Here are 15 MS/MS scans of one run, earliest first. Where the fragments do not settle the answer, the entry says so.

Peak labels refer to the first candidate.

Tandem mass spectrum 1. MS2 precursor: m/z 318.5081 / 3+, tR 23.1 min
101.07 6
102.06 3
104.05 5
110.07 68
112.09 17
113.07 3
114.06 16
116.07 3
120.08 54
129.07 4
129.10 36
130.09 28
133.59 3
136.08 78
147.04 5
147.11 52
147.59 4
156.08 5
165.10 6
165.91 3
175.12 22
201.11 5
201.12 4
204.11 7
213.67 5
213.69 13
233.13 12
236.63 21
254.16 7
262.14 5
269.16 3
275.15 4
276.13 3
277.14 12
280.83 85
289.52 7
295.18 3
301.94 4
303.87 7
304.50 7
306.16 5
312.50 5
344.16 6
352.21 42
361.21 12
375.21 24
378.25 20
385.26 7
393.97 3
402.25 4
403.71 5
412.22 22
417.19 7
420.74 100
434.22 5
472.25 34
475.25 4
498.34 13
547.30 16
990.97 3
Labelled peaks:
y1: 175.12
y2: 306.16
y3: 434.22
y4: 547.30
y5^2: 352.21
y6^2: 420.74
y6^3: 280.83
b1: 114.06
b3^2: 204.11
y3-17: 417.19
y6-17^2: 412.22
precursor-18^3: 312.50
imm(Q): 101.07
imm(M): 104.05
imm(H): 110.07
imm(R-17): 112.09
Potential peptides:
  (ac)-AHRLQMR | 0.99

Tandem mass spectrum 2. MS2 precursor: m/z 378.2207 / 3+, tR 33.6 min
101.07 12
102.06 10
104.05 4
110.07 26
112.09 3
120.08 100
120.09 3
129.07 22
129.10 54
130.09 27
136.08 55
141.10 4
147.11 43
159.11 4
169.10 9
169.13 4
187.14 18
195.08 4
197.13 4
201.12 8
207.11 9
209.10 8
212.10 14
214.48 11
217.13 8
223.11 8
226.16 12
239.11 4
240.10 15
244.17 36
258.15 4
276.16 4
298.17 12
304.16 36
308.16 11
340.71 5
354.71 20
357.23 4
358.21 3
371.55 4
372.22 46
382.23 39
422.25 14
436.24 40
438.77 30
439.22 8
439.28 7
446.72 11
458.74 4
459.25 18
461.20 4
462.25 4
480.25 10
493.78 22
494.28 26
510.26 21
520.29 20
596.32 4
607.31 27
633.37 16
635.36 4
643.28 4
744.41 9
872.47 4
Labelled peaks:
y1: 147.11
y2: 244.17
y6^2: 382.23
y7^2: 438.77
b8^2: 493.78
y1-18: 129.10
y1-17: 130.09
y2-18: 226.16
y8-17^2: 494.28
b2-18: 239.11
b2-17: 240.10
b5-17: 596.32
b5-18^2: 298.17
b6-18^2: 354.71
b7-17: 872.47
b7-18^2: 436.24
a1: 101.07
precursor-18^3: 372.22
int(LS): 201.12
int(LSR): 357.23
int(SRIY): 520.29
imm(R-17): 112.09
imm(Y): 136.08
Potential peptides:
  QQLSRIYPK | 0.98

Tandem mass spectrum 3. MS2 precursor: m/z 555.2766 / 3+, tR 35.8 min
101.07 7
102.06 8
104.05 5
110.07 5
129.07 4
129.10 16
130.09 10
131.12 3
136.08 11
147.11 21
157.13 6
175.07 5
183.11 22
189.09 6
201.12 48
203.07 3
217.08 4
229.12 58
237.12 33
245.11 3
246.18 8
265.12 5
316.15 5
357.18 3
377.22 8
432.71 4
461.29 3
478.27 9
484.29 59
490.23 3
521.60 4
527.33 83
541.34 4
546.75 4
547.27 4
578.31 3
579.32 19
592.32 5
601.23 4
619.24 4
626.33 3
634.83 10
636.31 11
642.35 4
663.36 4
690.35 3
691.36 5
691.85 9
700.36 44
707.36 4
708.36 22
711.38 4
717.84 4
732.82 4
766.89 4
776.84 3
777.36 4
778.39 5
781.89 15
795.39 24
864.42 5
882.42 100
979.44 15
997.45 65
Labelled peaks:
y1: 147.11
y6: 707.36
y10^2: 634.83
y11^2: 700.36
y12^2: 781.89
b2: 265.12
y1-18: 129.10
y1-17: 130.09
y6-17: 690.35
y10-17^2: 626.33
y11-18^2: 691.36
y11-17^2: 691.85
b6-17: 777.36
a2: 237.12
imm(E): 102.06
imm(M): 104.05
imm(Y): 136.08
Potential peptides:
  TYMLREYTSRESK | 0.90
Another precursor seems to contribute: LDSSETTMVK [z=2] - b2 229.12, y2 246.18, b3 316.15, y3 377.22, y4 478.27, y5 579.32, y6 708.36, y7 795.39, y8 882.42, y9 997.45

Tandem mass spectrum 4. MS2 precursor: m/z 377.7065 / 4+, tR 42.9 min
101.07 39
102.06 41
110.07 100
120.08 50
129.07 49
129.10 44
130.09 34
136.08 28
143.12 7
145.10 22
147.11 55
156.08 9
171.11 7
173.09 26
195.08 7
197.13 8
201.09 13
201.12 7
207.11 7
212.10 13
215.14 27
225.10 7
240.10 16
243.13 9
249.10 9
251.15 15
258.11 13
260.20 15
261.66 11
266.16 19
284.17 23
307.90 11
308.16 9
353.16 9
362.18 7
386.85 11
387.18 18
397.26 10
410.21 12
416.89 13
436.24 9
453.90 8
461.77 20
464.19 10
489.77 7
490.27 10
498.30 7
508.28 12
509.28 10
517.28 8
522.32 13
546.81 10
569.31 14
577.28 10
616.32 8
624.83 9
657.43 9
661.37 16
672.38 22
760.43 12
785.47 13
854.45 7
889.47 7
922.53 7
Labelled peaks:
y1: 147.11
y2: 284.17
y3: 397.26
y5: 672.38
y6: 785.47
y7: 922.53
y7^2: 461.77
y9^2: 569.31
b2: 243.13
y1-18: 129.10
y1-17: 130.09
y2-18: 266.16
y4-17: 508.28
y8-17^2: 517.28
y10-17^2: 624.83
b7-17^2: 410.21
a2: 215.14
int(SQH): 353.16
imm(Q): 101.07
imm(E): 102.06
imm(H): 110.07
imm(F): 120.08
Potential peptides:
  IEQSQHLFQIHK | 0.99
Another precursor seems to contribute: LGAEVYHTLK [z=3] - b2 171.11, y2 260.20, y4 498.30, y5 661.37, y6 760.43, y7 889.47

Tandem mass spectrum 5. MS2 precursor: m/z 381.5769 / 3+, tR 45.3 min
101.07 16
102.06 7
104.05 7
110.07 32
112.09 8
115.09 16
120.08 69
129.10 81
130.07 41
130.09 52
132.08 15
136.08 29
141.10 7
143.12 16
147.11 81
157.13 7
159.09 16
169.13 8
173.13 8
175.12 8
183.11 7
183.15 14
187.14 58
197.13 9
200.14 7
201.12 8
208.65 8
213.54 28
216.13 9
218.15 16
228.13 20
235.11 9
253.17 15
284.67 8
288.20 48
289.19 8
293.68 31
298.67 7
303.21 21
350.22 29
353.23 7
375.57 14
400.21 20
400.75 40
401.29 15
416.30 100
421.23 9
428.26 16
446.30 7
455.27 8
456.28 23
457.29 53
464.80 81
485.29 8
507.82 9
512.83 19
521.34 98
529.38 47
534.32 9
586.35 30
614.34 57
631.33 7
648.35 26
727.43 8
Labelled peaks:
y1: 147.11
y2: 303.21
y3: 416.30
y3^2: 208.65
y4: 529.38
y7^2: 464.80
y8^2: 521.34
b4: 428.26
b5: 614.34
b6: 727.43
y1-18: 129.10
y1-17: 130.09
y3-17^2: 200.14
y7-17^2: 456.28
y8-17^2: 512.83
b2-18: 197.13
b3-18: 353.23
b5-18^2: 298.67
a2: 187.14
a5: 586.35
precursor-18^3: 375.57
int(RGW): 400.21
imm(R-17): 112.09
imm(W): 159.09
Potential peptides:
  TIRGWLLRK | 0.99

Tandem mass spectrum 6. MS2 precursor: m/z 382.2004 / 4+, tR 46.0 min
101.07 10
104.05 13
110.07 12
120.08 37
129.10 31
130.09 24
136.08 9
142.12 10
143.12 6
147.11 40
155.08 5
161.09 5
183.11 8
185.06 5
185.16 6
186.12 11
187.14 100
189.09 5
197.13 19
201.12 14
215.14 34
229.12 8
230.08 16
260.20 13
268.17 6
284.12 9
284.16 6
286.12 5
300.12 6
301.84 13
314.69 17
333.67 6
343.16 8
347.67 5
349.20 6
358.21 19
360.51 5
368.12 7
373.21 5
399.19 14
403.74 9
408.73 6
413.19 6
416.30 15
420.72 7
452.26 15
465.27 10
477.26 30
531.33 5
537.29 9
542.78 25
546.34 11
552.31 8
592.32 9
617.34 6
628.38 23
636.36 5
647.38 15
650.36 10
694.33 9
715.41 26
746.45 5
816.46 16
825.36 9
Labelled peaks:
y1: 147.11
y2: 260.20
y7^2: 420.72
y8^2: 477.26
y9^2: 542.78
y10^2: 592.32
b2: 229.12
b3: 343.16
y1-18: 129.10
y1-17: 130.09
a2: 201.12
imm(M): 104.05
imm(H): 110.07
Potential peptides:
  LDNVMLDRDGHIK | 0.99

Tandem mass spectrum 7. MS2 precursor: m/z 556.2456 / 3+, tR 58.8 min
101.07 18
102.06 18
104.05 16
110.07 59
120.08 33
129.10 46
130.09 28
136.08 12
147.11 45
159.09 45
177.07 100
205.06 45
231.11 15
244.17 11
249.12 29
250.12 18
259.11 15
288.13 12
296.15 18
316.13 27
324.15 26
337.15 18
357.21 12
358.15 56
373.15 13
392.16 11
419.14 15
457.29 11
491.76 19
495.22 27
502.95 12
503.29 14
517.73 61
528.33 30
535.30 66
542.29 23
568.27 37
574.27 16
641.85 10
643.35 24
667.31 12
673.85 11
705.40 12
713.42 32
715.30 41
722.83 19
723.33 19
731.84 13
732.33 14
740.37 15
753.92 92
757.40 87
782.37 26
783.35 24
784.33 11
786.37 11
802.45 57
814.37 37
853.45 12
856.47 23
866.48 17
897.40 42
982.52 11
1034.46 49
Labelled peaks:
y1: 147.11
y2: 250.12
y3: 337.15
y5: 495.22
y8: 782.37
y9: 897.40
y10: 1034.46
y10^2: 517.73
y11^2: 574.27
y12^2: 667.31
y13^2: 731.84
y14^2: 783.35
b2: 205.06
y1-18: 129.10
y1-17: 130.09
y13-18^2: 722.83
y13-17^2: 723.33
a2: 177.07
int(CEW): 419.14
imm(E): 102.06
imm(H): 110.07
imm(W): 159.09
y13^2 isotope: 732.33
Potential peptides:
  TCEWIHDSSLSASCK | 0.99

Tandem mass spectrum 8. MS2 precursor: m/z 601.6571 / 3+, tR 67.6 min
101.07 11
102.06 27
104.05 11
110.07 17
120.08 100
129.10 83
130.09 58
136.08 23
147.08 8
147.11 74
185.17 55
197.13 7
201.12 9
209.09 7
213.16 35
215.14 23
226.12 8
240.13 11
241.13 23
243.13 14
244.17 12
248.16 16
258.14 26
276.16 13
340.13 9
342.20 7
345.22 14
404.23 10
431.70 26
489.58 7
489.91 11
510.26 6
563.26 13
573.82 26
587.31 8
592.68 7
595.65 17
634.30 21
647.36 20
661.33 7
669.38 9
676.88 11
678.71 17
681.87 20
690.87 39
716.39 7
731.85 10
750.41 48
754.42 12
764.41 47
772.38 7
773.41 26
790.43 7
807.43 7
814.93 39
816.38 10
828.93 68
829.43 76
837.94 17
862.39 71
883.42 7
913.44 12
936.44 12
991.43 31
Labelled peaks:
y1: 147.11
y2: 276.16
y7: 883.42
y13^2: 773.41
b7^2: 404.23
b10^2: 573.82
b11^2: 647.36
b12^2: 690.87
b13^2: 764.41
b14^2: 828.93
y1-18: 129.10
y1-17: 130.09
y2-18: 258.14
b2-17: 241.13
b7-17: 790.43
b12-18^2: 681.87
precursor-18^3: 595.65
imm(Q): 101.07
imm(E): 102.06
imm(F): 120.08
b14^2 isotope: 829.43
Potential peptides:
  TRPQAPRLPEFSFEK | 0.99

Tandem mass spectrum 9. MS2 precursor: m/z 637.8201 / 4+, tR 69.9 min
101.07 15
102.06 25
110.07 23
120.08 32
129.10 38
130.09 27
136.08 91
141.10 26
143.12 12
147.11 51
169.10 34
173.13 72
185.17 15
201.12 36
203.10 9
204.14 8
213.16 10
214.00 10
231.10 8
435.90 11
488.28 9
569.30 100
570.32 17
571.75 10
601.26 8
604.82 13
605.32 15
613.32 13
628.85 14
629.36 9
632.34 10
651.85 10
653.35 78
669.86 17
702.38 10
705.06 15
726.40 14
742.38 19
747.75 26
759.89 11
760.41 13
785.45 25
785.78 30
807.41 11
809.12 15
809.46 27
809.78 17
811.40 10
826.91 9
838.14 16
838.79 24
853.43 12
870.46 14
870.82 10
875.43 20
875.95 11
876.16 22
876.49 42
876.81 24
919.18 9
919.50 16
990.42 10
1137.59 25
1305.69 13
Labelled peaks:
y1: 147.11
y5: 605.32
y6: 742.38
y10: 1137.59
y10^2: 569.30
y11^2: 604.82
y12: 1305.69
y12^2: 653.35
y12^3: 435.90
y1-18: 129.10
y1-17: 130.09
imm(Q): 101.07
imm(E): 102.06
imm(H): 110.07
Potential peptides:
  GDTPASAAGDTLSVPAPAVQHEDTIK | 0.60

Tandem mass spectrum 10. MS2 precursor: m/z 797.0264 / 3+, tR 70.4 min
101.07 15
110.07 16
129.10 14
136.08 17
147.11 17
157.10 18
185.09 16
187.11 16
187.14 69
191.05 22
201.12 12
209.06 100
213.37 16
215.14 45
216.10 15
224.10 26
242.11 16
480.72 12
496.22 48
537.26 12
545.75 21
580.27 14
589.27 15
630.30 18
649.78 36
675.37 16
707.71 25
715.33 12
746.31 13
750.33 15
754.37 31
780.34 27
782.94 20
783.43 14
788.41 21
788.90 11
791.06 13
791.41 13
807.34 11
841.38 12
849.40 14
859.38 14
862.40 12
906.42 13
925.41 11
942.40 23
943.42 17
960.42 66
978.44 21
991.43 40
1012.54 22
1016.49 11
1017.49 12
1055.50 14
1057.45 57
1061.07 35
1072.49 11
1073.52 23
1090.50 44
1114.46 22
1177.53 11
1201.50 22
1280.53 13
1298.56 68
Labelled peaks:
y2: 209.06
y10: 1057.45
y11: 1114.46
y12: 1201.50
y13: 1298.56
y13^2: 649.78
b2: 215.14
b10: 978.44
y2-18: 191.05
y13-18: 1280.53
b7-18: 715.33
b9-18: 859.38
b10-18: 960.42
b11-18: 1073.52
a2: 187.14
int(PS-28): 157.10
int(PS): 185.09
int(VS): 187.11
int(LS): 201.12
int(SQ): 216.10
int(PSG-18): 224.10
int(PSG): 242.11
imm(Q): 101.07
imm(H): 110.07
Potential peptides:
  TLSQSSESGTLPSGPPGHTMEVSC | 0.90

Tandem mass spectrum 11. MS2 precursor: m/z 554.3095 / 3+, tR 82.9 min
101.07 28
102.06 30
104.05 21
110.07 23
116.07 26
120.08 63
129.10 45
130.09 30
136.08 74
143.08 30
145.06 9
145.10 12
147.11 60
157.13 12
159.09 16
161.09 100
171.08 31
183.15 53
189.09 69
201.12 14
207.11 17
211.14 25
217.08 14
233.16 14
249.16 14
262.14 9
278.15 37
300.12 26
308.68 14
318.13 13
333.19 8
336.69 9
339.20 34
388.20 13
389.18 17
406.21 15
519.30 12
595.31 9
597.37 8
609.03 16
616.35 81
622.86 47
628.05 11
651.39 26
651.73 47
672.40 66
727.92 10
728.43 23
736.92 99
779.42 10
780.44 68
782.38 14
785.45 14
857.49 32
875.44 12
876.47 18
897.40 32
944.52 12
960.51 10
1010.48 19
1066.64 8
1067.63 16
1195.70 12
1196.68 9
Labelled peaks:
y1: 147.11
y2: 278.15
y3: 406.21
y4: 519.30
y5: 616.35
y5^2: 308.68
y6: 779.42
y7: 876.47
y10^2: 622.86
y11^2: 672.40
y12^2: 736.92
y13^2: 780.44
b2: 189.09
b3: 318.13
b6^2: 336.69
b7: 785.45
y1-18: 129.10
y1-17: 130.09
y3-18: 388.20
y3-17: 389.18
y12-18^2: 727.92
b2-18: 171.08
b3-18: 300.12
a2: 161.09
int(LP-28): 183.15
int(LP): 211.14
int(SE): 217.08
int(PLQ): 339.20
imm(Q): 101.07
imm(E): 102.06
imm(M): 104.05
imm(Y): 136.08
Potential peptides:
  TSEVVRLPYPLQMK | 0.99

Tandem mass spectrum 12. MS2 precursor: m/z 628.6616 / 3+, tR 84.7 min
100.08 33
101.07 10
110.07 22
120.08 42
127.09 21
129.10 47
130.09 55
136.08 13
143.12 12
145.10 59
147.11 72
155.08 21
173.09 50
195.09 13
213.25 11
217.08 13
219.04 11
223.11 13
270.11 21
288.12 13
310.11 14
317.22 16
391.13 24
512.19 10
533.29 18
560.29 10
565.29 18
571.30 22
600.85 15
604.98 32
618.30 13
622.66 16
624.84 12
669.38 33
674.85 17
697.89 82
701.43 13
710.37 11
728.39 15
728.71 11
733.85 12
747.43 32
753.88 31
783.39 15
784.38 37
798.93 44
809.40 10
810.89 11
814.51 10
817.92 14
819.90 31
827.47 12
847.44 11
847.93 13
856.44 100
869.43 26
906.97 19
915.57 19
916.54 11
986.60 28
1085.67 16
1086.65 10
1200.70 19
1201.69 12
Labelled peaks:
y1: 147.11
y3: 317.22
y6: 701.43
y7: 814.51
y8: 915.57
y9: 986.60
y10: 1085.67
y11: 1200.70
y11^2: 600.85
y12^2: 669.38
y13^2: 697.89
y14^2: 747.43
y15^2: 798.93
y16^2: 856.44
y16^3: 571.30
y17^2: 906.97
y17^3: 604.98
b2: 173.09
b3: 288.12
b4: 391.13
b15^2: 784.38
b16^2: 819.90
b17^2: 869.43
y1-18: 129.10
y1-17: 130.09
y16-18^2: 847.44
y16-17^2: 847.93
b2-18: 155.08
b3-18: 270.11
b16-18^2: 810.89
a2: 145.10
precursor-18^3: 622.66
int(GH): 195.09
int(TD): 217.08
int(DC): 219.04
int(GHD): 310.11
imm(H): 110.07
Potential peptides:
  ATDCVGHDVATLLRDAVK | 0.99

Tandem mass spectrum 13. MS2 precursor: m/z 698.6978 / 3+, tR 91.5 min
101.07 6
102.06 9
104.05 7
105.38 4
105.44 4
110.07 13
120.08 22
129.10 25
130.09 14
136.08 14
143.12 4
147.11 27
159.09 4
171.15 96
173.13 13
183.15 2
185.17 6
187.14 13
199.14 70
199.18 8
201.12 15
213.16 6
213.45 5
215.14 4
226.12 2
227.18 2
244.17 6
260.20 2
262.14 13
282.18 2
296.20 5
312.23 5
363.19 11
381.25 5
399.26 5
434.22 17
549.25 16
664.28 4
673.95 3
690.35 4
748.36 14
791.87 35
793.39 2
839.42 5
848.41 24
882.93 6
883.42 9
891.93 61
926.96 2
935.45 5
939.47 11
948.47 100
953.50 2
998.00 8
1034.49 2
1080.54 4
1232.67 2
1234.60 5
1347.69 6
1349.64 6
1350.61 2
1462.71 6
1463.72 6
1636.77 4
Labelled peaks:
y1: 147.11
y2: 262.14
y3: 363.19
y4: 434.22
y5: 549.25
y6: 664.28
y9: 1080.54
y13^2: 748.36
y14^2: 791.87
y15^2: 848.41
y16^2: 891.93
y17^2: 948.47
y18^2: 998.00
b2: 199.14
b3: 312.23
b4: 399.26
y1-18: 129.10
y1-17: 130.09
y15-18^2: 839.42
y16-18^2: 882.93
y16-17^2: 883.42
y17-18^2: 939.47
b4-18: 381.25
a2: 171.15
int(LS-28): 173.13
int(VL-28): 185.17
int(LS): 201.12
int(VL): 213.16
imm(Q): 101.07
imm(F): 120.08
Potential peptides:
  VVLSLSTQADRLFDDATDK | 0.99

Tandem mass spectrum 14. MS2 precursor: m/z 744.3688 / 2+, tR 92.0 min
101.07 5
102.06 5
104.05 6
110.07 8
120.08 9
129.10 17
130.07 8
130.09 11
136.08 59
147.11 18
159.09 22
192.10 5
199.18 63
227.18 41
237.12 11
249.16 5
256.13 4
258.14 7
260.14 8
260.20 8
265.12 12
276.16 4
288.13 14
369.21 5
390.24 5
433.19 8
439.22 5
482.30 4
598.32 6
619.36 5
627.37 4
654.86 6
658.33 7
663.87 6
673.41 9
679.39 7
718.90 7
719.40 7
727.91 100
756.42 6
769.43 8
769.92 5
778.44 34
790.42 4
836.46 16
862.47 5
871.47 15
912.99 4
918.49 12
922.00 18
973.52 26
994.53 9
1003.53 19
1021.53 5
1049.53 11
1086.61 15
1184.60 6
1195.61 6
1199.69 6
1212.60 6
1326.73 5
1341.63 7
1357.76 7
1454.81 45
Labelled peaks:
y1: 147.11
y2: 276.16
y3: 439.22
b5: 627.37
b6: 790.42
b7: 918.49
b8: 1049.53
b9: 1212.60
b10: 1341.63
y1-18: 129.10
y1-17: 130.09
y2-18: 258.14
a8: 1021.53
a9: 1184.60
imm(Q): 101.07
imm(E): 102.06
imm(M): 104.05
imm(F): 120.08
imm(Y): 136.08
Potential peptides:
  (pyro)-QLRVFYQMYEK | 0.90
Another precursor seems to contribute: ILYTWTPGTLLHYGRAELK [z=3] - b2 227.18, y2 260.20, b3 390.24, y7 836.46, y8 973.52, y9 1086.61, y10 1199.69, y12 1357.76, y13 1454.81

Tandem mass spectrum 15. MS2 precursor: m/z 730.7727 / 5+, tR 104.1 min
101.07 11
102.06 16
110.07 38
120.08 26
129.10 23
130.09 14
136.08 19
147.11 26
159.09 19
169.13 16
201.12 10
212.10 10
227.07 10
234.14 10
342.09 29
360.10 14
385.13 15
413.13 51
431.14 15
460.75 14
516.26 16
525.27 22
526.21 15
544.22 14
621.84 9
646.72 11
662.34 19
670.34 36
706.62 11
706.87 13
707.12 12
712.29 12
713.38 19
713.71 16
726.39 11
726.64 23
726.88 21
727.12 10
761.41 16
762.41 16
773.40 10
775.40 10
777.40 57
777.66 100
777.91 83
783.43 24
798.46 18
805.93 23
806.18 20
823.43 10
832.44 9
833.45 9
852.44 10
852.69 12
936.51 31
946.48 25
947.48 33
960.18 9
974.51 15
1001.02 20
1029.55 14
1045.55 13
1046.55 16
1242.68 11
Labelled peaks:
y1: 147.11
y2: 234.14
y6: 670.34
y7: 783.43
y8^2: 460.75
y9^2: 525.27
b3: 360.10
b4: 431.14
b5: 544.22
y1-18: 129.10
y1-17: 130.09
y3-18^2: 159.09
y9-18^2: 516.26
b2-18: 227.07
b3-18: 342.09
b4-18: 413.13
b5-18: 526.21
b6-18: 712.29
a1: 102.06
imm(Q): 101.07
imm(H): 110.07
imm(F): 120.08
Potential peptides:
  EDDALWPPPDRVGRQELEIVIGDEHISFTTSK | 0.90

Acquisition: Taxonomy: Mus musculus. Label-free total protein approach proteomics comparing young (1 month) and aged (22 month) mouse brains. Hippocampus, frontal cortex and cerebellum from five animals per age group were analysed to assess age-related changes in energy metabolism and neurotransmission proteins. Conditions of this sample: strain: C57BL/10J; extract: SDS lysate, MED FASP LysC and trypsin digest. Cleaved with trypsin. Instrument = Q Exactive HF; fragmentation = HCD.